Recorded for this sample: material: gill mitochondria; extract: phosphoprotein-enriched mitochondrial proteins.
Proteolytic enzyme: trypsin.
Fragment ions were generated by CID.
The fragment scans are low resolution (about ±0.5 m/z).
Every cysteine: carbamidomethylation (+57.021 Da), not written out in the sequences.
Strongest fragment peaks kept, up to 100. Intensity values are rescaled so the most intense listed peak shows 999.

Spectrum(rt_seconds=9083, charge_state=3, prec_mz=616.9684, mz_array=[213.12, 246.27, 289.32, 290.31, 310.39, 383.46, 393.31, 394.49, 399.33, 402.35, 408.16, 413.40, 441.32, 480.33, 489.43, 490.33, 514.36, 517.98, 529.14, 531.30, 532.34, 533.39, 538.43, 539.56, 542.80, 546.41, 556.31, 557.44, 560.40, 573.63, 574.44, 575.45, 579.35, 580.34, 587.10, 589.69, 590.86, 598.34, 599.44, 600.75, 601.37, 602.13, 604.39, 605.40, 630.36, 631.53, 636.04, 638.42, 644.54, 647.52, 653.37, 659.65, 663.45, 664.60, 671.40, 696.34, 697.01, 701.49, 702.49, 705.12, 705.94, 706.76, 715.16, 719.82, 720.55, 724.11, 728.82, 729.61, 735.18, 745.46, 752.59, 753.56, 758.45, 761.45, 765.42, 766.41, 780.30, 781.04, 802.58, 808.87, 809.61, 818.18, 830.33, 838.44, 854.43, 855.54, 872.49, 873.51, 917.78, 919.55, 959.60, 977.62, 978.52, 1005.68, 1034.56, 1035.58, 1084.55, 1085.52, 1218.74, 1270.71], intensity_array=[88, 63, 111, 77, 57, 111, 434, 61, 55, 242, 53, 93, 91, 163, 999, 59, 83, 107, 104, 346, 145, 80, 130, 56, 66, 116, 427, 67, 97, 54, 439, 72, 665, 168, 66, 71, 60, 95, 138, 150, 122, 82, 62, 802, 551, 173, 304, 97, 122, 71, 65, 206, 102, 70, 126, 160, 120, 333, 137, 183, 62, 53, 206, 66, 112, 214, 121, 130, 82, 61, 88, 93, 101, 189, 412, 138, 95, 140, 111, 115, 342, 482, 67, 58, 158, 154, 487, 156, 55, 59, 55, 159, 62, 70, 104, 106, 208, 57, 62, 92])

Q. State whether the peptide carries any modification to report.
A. The answer is no.

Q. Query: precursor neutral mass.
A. 1847.883 Da, calculated as (m/z − 1.00728) × 3.

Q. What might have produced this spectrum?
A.
- LTLLDDSNPDWWFAR [99%]

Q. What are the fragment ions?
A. 246.27 is y2, 383.46 is y5++, 393.31 is y3, 394.49 is y3 iso1, 441.32 is b4, 489.43 is y7++, 542.80 is b10++, 546.41 is y8++, 556.31 is b5, 557.44 is b5 iso1, 579.35 is y4, 580.34 is y4 iso1, 636.04 is b11++, 638.42 is y10-H2O++, 647.52 is y10++, 653.37 is b6-H2O, 671.40 is b6, 705.12 is y11++, 728.82 is b12++, 758.45 is b7, 761.45 is y12++, 765.42 is y5, 766.41 is y5 iso1, 802.58 is b13++, 818.18 is y13++, 854.43 is b8-H2O, 872.49 is b8, 873.51 is b8 iso1, 977.62 is y7, 978.52 is y7 iso1, 1084.55 is b10, 1085.52 is b10 iso1, 1270.71 is b11

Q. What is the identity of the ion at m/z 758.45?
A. For m/z 758.45, the assignment is b7: the first 7 residues (LTLLDDS), charge 1+.

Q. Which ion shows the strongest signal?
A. The ion y7++ gives the peak at m/z 489.43; it corresponds to the last 7 residues (PDWWFAR), charge 2+.